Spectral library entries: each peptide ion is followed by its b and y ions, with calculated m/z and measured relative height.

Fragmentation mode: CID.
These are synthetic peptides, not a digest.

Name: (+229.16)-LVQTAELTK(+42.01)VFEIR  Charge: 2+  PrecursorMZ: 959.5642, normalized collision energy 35
(288.203,50) (y2)
(343.254,460) (b1)
(442.323,789) (b2)
(524.313,290) (y8 2+)
(564.314,50) (y4)
(570.381,340) (b3)
(663.382,320) (y5)
(671.429,320) (b4)
(738.906,120) (y12 2+)
(742.466,210) (b5)
(833.488,180) (y6)
(871.509,390) (b6)
(872.508,480) (b13 2+)
(934.536,160) (y7)
(984.593,260) (b7)
(1047.620,260) (y8)
(1085.640,350) (b8)
(1176.662,150) (y9)
(1247.699,999) (y10)
(1255.746,110) (b9)
(1348.747,619) (y11)
(1354.814,410) (b10)
(1476.806,470) (y12)
(1501.883,70) (b11)
(1575.874,300) (y13)
(1630.925,200) (b12)

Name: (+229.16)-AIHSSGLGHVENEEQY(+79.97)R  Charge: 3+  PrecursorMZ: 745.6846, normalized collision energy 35
(301.207,30) (b1)
(338.129,20) (y4 2+)
(391.722,30) (b6 2+)
(402.650,10) (y5 2+)
(414.291,30) (b2)
(418.149,20) (y2)
(448.264,20) (b7 2+)
(459.671,30) (y6 2+)
(476.774,70) (b8 2+)
(545.304,140) (b9 2+)
(546.207,110) (y3)
(551.350,50) (b3)
(573.727,30) (y8 2+)
(594.838,160) (b10 2+)
(638.382,60) (b4)
(642.256,70) (y9 2+)
(659.359,140) (b11 2+)
(670.767,60) (y10 2+)
(675.250,90) (y4)
(716.381,110) (b12 2+)
(725.414,999) (b5)
(727.309,390) (y11 2+)
(755.820,20) (y12 2+)
(780.902,90) (b13 2+)
(782.436,60) (b6)
(799.336,60) (y13 2+)
(804.292,30) (y5)
(842.852,50) (y14 2+)
(845.423,20) (b14 2+)
(895.520,60) (b7)
(909.453,30) (b15 2+)
(911.381,60) (y15 2+)
(918.335,110) (y6)
(952.541,80) (b8)
(967.923,70) (y16 2+)
(1030.967,120) (b16 2+)
(1047.378,80) (y7)
(1089.600,20) (b9)
(1146.446,80) (y8)
(1317.711,20) (b11)
(1340.527,10) (y10)

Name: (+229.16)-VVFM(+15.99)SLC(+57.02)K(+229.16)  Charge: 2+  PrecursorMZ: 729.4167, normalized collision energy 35
(329.239,999) (b1)
(376.276,310) (y1)
(428.307,849) (b2)
(515.767,10) (y6 2+)
(536.306,589) (y2)
(575.375,689) (b3)
(649.390,350) (y3)
(722.411,250) (b4)
(736.422,420) (y4)
(809.443,220) (b5)
(883.458,240) (y5)
(922.527,250) (b6)
(1030.526,569) (y6)
(1082.558,120) (b7)
(1129.595,699) (y7)

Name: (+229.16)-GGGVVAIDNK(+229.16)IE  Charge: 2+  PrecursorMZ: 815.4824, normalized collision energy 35
(287.192,10) (b1)
(344.213,30) (b2)
(401.235,60) (b3)
(500.303,150) (b4)
(599.371,130) (b5)
(615.369,10) (y9 2+)
(618.402,30) (y3)
(643.880,50) (y10 2+)
(670.409,130) (b6)
(672.390,40) (y11 2+)
(685.414,350) (b10 2+)
(732.445,380) (y4)
(741.956,999) (b11 2+)
(783.493,130) (b7)
(847.472,100) (y5)
(898.520,390) (b8)
(960.556,60) (y6)
(1012.562,30) (b9)
(1031.593,140) (y7)
(1130.662,100) (y8)
(1229.730,10) (y9)
(1286.752,120) (y10)
(1343.773,30) (y11)

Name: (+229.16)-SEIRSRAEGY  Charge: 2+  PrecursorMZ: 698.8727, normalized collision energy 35
(239.103,33) (y2)
(317.202,100) (b1)
(401.735,22) (b5 2+)
(419.712,22) (y7 2+)
(439.182,22) (y4)
(446.245,577) (b2)
(476.254,311) (y8 2+)
(479.785,300) (b6 2+)
(515.304,333) (b7 2+)
(540.775,78) (y9 2+)
(559.329,189) (b3)
(579.825,999) (b8 2+)
(595.283,155) (y5)
(608.336,500) (b9 2+)
(682.315,455) (y6)
(715.430,155) (b4)
(802.462,44) (b5)
(838.417,55) (y7)
(951.501,444) (y8)
(958.563,11) (b6)
(1029.600,11) (b7)
(1080.543,22) (y9)

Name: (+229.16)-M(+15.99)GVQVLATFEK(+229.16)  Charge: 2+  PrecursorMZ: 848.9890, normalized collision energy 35
(376.276,749) (y1)
(412.739,749) (y5 2+)
(505.318,250) (y2)
(652.387,500) (y3)
(753.434,749) (y4)
(760.422,250) (b5)
(824.472,749) (y5)
(873.507,500) (b6)
(937.556,999) (y6)
(1036.624,500) (y7)
(1164.683,749) (y8)
(1320.772,500) (y10)

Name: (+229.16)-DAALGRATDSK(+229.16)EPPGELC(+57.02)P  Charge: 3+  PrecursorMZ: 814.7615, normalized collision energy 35
(276.101,18) (y2)
(345.197,125) (b1)
(407.243,36) (b6 2+)
(416.234,36) (b2)
(442.761,18) (b7 2+)
(487.271,54) (b3)
(493.285,18) (b8 2+)
(550.799,856) (b9 2+)
(600.355,54) (b4)
(657.377,54) (b5)
(672.302,71) (y6)
(729.361,36) (y11 2+)
(769.355,589) (y7)
(772.943,125) (b11 2+)
(779.885,54) (y12 2+)
(837.465,999) (b12 2+)
(885.991,71) (b13 2+)
(921.964,36) (y15 2+)
(963.028,54) (b15 2+)
(978.507,36) (y16 2+)
(1014.025,54) (y17 2+)
(1027.550,321) (b16 2+)
(1049.544,143) (y18 2+)
(1084.092,161) (b17 2+)
(1100.590,143) (b9)
(1164.107,54) (b18 2+)
(1342.687,161) (y10)